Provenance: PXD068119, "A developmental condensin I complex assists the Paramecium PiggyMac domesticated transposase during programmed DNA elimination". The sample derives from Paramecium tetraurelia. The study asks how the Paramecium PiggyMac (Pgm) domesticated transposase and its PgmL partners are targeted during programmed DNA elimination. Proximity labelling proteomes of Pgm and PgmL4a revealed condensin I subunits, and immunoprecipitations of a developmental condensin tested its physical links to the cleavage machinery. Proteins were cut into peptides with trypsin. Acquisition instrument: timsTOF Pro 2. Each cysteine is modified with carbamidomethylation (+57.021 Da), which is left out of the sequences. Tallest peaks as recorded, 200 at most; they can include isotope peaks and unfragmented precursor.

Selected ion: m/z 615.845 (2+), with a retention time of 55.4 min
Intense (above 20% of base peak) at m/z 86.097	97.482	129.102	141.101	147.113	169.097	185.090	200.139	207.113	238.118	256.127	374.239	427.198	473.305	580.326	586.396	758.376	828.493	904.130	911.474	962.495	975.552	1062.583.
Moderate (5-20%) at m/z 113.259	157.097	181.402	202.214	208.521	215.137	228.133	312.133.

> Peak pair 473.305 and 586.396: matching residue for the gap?
Gap 113.091: leucine or isoleucine (L/I), residue mass 113.084.

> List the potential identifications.
APSFNQIVNIK
ID confidence: 99%

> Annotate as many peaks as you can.
imm. L/I (86.097), y1-H2O (129.102), a2 (141.101), y1 (147.113), int(PS-CO) (157.097), b2 (169.097), int(PS) (185.090), a3 (228.133), b3-H2O (238.118), b3 (256.127), y3 (374.239), y4 (473.305), y10++ (580.326), y5 (586.396), b7 (758.376), y7 (828.493), y8 (975.552), y9 (1062.583)